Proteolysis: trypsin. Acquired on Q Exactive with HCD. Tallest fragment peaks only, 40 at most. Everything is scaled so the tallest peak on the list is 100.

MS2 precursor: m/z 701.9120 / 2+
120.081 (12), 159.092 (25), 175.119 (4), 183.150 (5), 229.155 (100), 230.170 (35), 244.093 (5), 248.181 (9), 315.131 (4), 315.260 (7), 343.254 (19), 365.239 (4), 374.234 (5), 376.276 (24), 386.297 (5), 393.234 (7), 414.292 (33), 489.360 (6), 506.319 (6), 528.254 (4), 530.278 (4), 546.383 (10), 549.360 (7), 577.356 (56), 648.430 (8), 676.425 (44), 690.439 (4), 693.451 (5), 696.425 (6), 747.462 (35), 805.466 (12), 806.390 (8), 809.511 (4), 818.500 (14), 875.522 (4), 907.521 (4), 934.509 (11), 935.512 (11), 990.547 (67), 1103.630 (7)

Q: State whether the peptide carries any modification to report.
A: Yes. To be listed: a TMT 6/10/11-plex tag on the N-terminus.

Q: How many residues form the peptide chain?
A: A total of 12 residues.

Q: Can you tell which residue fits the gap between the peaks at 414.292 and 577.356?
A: The peaks are 163.064 apart, matching tyrosine (Y) with residue mass 163.063.

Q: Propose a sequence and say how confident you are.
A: [TMT6plex]-LAYVAAGDLAPI
Confidence in the match: firm, 99%
Not ruled out: none

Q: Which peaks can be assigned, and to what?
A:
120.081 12 unknown
159.092 25 unknown
175.119 4 unknown
183.150 5 unknown
229.155 100 y2+
230.170 35 tag ion
244.093 5 internal AGD
248.181 9 unknown
315.131 4 internal AAGD
315.260 7 a1+
343.254 19 b1+
365.239 4 unknown
374.234 5 unknown
376.276 24 unknown
386.297 5 a2+
393.234 7 unknown
414.292 33 b2+
489.360 6 unknown
506.319 6 unknown
528.254 4 unknown
530.278 4 unknown
546.383 10 unknown
549.360 7 a3+
577.356 56 b3+
648.430 8 a4+
676.425 44 b4+
690.439 4 unknown
693.451 5 unknown
696.425 6 unknown
747.462 35 b5+
805.466 12 unknown
806.390 8 unknown
809.511 4 unknown
818.500 14 b6+
875.522 4 b7+
907.521 4 unknown
934.509 11 unknown
935.512 11 unknown
990.547 67 b8+
1103.630 7 b9+